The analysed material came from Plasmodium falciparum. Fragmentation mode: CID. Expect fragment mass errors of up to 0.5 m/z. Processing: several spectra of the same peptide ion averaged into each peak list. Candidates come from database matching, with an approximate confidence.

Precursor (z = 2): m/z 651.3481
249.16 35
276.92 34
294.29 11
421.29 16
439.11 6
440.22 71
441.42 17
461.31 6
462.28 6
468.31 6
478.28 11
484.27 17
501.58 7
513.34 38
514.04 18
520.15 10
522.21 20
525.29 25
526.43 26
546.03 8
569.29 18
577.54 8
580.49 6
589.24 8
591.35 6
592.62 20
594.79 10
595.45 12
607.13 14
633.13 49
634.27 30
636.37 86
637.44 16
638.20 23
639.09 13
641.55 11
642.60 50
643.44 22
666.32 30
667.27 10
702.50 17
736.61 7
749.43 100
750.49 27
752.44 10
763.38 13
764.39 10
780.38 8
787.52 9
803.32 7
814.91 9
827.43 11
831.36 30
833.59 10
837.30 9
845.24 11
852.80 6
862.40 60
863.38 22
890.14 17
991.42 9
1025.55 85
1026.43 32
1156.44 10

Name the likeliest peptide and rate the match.
YLYLINNNFK 0.99

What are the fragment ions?
a2 249.16
y2 294.29
b3 440.22
b3 iso1 441.42
y8++ 513.34
y4 522.21
a4 525.29
y5 636.37
y5 iso1 637.44
precursor-H2O++ 642.60
b5 666.32
b5 iso1 667.27
y6 749.43
y6 iso1 750.49
a6 752.44
b6-NH3 763.38
b6 780.38
y7 862.40
y7 iso1 863.38
b8-NH3 991.42
y8 1025.55
y8 iso1 1026.43

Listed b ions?
b3, b5 and b6.